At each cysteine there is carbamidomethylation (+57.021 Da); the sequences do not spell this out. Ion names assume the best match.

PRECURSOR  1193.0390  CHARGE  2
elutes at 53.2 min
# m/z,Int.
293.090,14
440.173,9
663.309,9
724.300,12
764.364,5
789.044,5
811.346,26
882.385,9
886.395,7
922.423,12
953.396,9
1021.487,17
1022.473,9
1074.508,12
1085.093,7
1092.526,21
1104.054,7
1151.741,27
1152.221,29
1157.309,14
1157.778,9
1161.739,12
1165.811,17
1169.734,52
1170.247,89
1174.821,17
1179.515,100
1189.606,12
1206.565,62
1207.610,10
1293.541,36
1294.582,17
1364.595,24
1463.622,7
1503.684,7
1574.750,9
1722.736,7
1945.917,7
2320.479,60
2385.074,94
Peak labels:
293.090: y_2
440.173: y_3
724.300: y_6
811.346: y_7
882.385: y_8
953.396: y_9
1179.515: y_11
1293.541: y_12
1364.595: y_13
1463.622: y_14
1722.736: y_17
663.309: b_6
764.364: b_7
922.423: b_9
1021.487: b_10
1092.526: b_11
1206.565: b_12
1503.684: b_15
1574.750: b_16
1945.917: b_20
1074.508: b_11-H2O
2385.074: p
1022.473: b_10 isotope
Putative IDs:
1. DLSSM[Oxidation]LTSAVANPEAASGNIFNC 99%
Theoretical neutral mass: 2384.0624 Da
Precursor error: +0.4 ppm
Share of listed intensity explained: 57%
Bonds covered: 12 of 22
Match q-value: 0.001
Organism: Arabidopsis thaliana
Observed mass: 2384.063 Da

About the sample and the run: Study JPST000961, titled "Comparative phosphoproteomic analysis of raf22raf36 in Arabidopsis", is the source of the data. The biological material was derived from Arabidopsis thaliana. For digestion, trypsin was used. The mass spectrometer used for acquisition was TripleTOF 5600.